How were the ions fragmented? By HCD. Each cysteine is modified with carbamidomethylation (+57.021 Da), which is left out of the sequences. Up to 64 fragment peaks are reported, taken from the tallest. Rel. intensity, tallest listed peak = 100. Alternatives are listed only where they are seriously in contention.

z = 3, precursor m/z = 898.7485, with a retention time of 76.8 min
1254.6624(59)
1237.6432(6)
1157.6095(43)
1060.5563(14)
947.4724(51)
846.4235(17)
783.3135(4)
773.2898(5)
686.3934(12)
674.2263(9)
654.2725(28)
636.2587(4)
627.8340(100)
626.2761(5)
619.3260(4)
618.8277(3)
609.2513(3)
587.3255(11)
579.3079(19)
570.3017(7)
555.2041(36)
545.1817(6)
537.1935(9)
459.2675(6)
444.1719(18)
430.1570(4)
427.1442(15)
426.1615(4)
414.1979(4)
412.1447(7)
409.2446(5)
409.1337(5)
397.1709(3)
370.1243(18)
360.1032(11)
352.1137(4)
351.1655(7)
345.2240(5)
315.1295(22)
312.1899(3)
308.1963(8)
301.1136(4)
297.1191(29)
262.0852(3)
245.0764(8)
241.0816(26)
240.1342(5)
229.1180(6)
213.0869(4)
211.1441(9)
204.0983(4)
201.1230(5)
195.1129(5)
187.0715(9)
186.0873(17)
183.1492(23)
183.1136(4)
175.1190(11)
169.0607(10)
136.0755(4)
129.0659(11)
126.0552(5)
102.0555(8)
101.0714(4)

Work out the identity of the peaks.
y1 +R = 175.1190 | y3 +GL = 345.2240 | y4 +N = 459.2675 | y5 +Q = 587.3255 | y6 +V = 686.3934 | y7 +C = 846.4235 | y8 +T = 947.4724 | y9 +I = 1060.5563 | y10 +P = 1157.6095 | y10^2 = 579.3079 | y11 +P = 1254.6624 | y11^2 = 627.8340 | b2 +[-17.0265]-QE = 241.0816 | b3 +E = 370.1243 | b4 +G = 427.1442 | b5 +Q = 555.2041 | b6 +V = 654.2725 | b7 +E = 783.3135 | y5-NH3 = 570.3017 | y11-NH3 = 1237.6432 | y11-H2O^2 = 618.8277 | y11-NH3^2 = 619.3260 | b3-H2O = 352.1137 | b4-H2O = 409.1337 | b5-H2O = 537.1935 | b6-H2O = 636.2587 | a2 = 213.0869 | a6 = 626.2761 | internal EG-H2O = 169.0607 | internal IP-CO = 183.1492 | internal GQ = 186.0873 | internal EG = 187.0715 | internal PP = 195.1129 | internal VE-CO = 201.1230 | internal IP = 211.1441 | internal VE = 229.1180 | internal DE = 245.0764 | internal TC = 262.0852 | internal EGQ-H2O = 297.1191 | internal GQD = 301.1136 | internal IPP = 308.1963 | internal PIT = 312.1899 | internal EGQ = 315.1295 | internal DED = 360.1032 | internal PPIT = 409.2446 | internal EGQV = 414.1979 | internal EGQD = 430.1570 | internal EEGQ = 444.1719 | imm. Q = 101.0714 | imm. E = 102.0555

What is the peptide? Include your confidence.
* [-17.0265]-QEEGQVEGQDEDIPPITCVQNGLR (very high, 99%)

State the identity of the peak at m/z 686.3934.
At m/z 686.3934: y6, corresponding to the last 6 residues (VQNGLR), charge 1+.

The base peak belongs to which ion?
You are looking at y11^2 at m/z 627.8340, which corresponds to the last 11 residues (PPITCVQNGLR), charge 2+.